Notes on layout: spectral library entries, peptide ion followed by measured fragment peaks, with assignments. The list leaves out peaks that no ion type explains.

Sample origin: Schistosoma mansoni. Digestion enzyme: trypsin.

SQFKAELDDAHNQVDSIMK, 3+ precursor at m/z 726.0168
173.092   0.04 [internal AE-CO];
173.129   0.03 [internal SI-CO];
199.072   0.09 [b2-NH3];
201.087   0.06 [internal AE];
201.124   0.05 [internal SI];
209.103   0.13 [internal AH];
216.098   1.00 [b2];
228.134   0.06 [internal QV];
252.109   0.03 [internal HN];
260.143   0.05 [y2-H2O];
276.171   0.30 [internal FK];
278.153   0.51 [y2];
342.178   0.03 [internal NQV];
344.146   0.06 [internal LDD];
363.167   0.14 [b3];
478.271   0.37 [y4];
562.301   0.12 [b5];
593.298   0.17 [y5];
691.345   0.07 [b6];
692.367   0.14 [y6];
743.356   0.10 [y13^2+];
803.395   0.04 [y7-NH3];
804.414   0.04 [b7];
820.418   0.15 [y7];
917.450   0.04 [y8-NH3];
934.466   0.64 [y8];
1034.474   0.15 [b9];
1071.522   0.20 [y9];
1105.516   0.20 [b10];
1142.554   0.06 [y10];
1257.583   0.05 [y11];
1372.620   0.13 [y12]
Posterior probability: 0.99

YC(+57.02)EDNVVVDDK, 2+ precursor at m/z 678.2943
102.056   0.03 [E immonium];
129.102   0.09 [y1-H2O];
130.087   0.04 [y1-NH3];
133.044   0.06 [C(cam) immonium];
136.076   1.00 [Y immonium];
147.113   0.13 [y1];
186.124   0.02 [internal NV-CO];
199.144   0.02 [internal VV];
214.119   0.02 [internal NV];
230.078   0.05 [internal DN];
244.130   0.02 [y2-H2O];
262.086   0.05 [internal C(+57.02)E-CO];
262.140   0.39 [y2];
290.081   0.06 [internal C(+57.02)E];
296.106   0.07 [a2];
324.102   0.16 [b2];
329.145   0.09 [internal DNV];
341.111   0.05 [internal EDN-H2O];
359.120   0.07 [internal EDN];
359.156   0.03 [y3-H2O];
377.167   0.30 [y3];
405.108   0.07 [internal C(+57.02)ED];
428.215   0.07 [internal DNVV];
458.190   0.12 [internal EDNV];
458.223   0.03 [y4-H2O];
476.236   0.42 [y4];
519.153   0.03 [internal C(+57.02)EDN];
568.172   0.02 [b4];
575.304   0.40 [y5];
665.189   0.02 [b5-NH3];
674.372   0.09 [y6];
781.281   0.02 [b6];
788.417   0.13 [y7];
903.442   0.24 [y8];
1014.467   0.07 [y9-H2O];
1032.483   0.30 [y9];
1192.510   0.09 [y10]
Posterior probability: 0.99

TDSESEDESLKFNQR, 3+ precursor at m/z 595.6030
175.119   0.33 [y1];
189.087   0.71 [a2];
199.072   0.18 [b2-H2O];
217.082   1.00 [b2];
245.077   0.18 [internal ED];
286.103   0.10 [b3-H2O];
303.178   0.05 [y2];
304.114   0.13 [b3];
314.098   0.16 [internal DSE-H2O];
332.109   0.16 [internal DSE];
417.222   0.30 [y3];
564.289   0.96 [y4];
692.383   0.81 [y5];
784.867   0.07 [y13^2+];
805.471   0.41 [y6];
892.502   0.88 [y7];
1021.542   0.26 [y8];
1136.570   0.59 [y9];
1265.608   0.13 [y10];
1352.637   0.45 [y11]
Posterior probability: 0.99

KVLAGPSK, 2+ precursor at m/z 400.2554
70.066   0.15 [P immonium];
72.082   0.06 [V immonium];
84.081   1.00 [K-NH3 immonium];
86.097   0.06 [L/I immonium];
101.108   0.07 [a1];
127.087   0.01 [internal GP-CO];
129.102   0.82 [y1-H2O];
130.086   0.07 [y1-NH3];
147.113   0.09 [y1];
155.082   0.02 [internal GP];
185.165   0.01 [internal VL-CO];
200.176   0.02 [a2];
210.160   0.04 [b2-H2O];
211.144   0.05 [b2-NH3];
213.160   0.01 [internal VL];
216.134   0.01 [y2-H2O];
226.119   0.02 [internal AGP];
228.170   0.03 [b2];
234.145   0.04 [y2];
242.113   0.02 [internal GPS];
313.186   0.04 [y3-H2O];
323.244   0.02 [b3-H2O];
324.228   0.02 [b3-NH3];
331.198   0.16 [y3];
341.254   0.01 [b3];
370.208   0.04 [y4-H2O];
388.219   0.30 [y4];
391.743   0.02 [prec-NH3^2+];
441.245   0.03 [y5-H2O];
452.286   0.02 [b5-NH3];
459.256   0.30 [y5];
469.312   0.05 [b5];
554.327   0.02 [y6-H2O];
572.340   0.56 [y6];
653.396   0.03 [b7];
671.409   0.30 [y7]
Posterior probability: 0.99